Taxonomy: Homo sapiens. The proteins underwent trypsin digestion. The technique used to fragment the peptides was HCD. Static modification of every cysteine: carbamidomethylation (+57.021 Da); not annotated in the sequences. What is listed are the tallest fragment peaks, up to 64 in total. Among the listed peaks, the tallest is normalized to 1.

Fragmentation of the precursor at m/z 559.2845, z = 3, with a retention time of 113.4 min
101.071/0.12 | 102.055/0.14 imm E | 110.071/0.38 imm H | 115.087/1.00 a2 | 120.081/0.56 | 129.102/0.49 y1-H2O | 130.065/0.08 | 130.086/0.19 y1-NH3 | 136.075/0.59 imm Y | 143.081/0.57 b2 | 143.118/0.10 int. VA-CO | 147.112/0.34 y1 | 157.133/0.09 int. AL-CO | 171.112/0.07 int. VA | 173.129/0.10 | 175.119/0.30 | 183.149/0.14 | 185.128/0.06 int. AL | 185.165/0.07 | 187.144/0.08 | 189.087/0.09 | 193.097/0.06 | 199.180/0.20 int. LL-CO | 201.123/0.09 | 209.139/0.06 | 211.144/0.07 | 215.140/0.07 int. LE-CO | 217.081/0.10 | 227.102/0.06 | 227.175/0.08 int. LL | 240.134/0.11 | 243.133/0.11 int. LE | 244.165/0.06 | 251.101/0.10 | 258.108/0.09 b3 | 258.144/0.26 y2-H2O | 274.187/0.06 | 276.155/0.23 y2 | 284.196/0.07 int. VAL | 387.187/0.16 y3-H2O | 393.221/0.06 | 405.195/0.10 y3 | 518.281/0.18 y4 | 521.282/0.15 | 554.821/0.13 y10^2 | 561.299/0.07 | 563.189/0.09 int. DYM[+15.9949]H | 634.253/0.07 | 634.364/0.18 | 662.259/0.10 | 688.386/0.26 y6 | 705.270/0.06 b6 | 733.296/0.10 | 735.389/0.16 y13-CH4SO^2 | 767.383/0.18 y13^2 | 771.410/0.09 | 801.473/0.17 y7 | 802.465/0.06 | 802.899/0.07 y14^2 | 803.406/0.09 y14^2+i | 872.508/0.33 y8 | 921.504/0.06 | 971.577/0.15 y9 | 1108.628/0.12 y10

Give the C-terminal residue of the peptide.
K, lysine.

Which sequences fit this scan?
{"AADYM[+15.9949]HVALGLLEEK": "high, 99%"}

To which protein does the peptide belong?
Eosinophil peroxidase (EPX, P11678), residues 89 to 103.

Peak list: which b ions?
b2, b3 and b6.

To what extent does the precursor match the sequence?
We calculate m/z 559.2835, so the error is +1.8 ppm.

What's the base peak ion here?
Ion: a2. m/z: 115.087. Corresponds to the first 2 residues (AA), charge 1+, minus CO.